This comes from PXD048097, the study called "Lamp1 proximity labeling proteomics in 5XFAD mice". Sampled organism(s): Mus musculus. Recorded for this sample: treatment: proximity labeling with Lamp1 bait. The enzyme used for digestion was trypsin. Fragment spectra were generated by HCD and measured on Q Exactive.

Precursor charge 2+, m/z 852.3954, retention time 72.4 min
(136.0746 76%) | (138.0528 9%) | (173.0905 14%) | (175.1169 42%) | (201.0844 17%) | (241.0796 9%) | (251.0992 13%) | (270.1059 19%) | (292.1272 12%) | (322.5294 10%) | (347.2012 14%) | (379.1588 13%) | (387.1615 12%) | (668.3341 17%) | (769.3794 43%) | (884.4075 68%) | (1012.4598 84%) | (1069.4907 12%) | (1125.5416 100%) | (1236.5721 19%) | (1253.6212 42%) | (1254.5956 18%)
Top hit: EASYQLQDTTGYTAR
Probability correct: 0.99
Modified residues: none
Calculated mass: 1702.7798 Da
Precursor error: -2.1 ppm
Cleavages seen: 9 of 14
Source protein: IQ motif and SEC7 domain-containing protein 2 (Iqsec2, Q5DU25)
Position in protein: 136-150
Protein's organism: Mus musculus
Observed mass: 1702.776 Da
Order not fixed by the main ion series: E1-A2, S3-Y4, T10-Y12, T13-A14
Peak assignments:
* 136.0746 = immonium Y
* 173.0905 = a2
* 175.1169 = y1
* 201.0844 = b2
* 251.0992 = int(SY)
* 270.1059 = b3-H2O
* 292.1272 = int(YQ)
* 347.2012 = y3
* 379.1588 = int(SYQ)
* 668.3341 = y6
* 769.3794 = y7
* 884.4075 = y8
* 1012.4598 = y9
* 1125.5416 = y10
* 1236.5721 = y11-NH3
* 1253.6212 = y11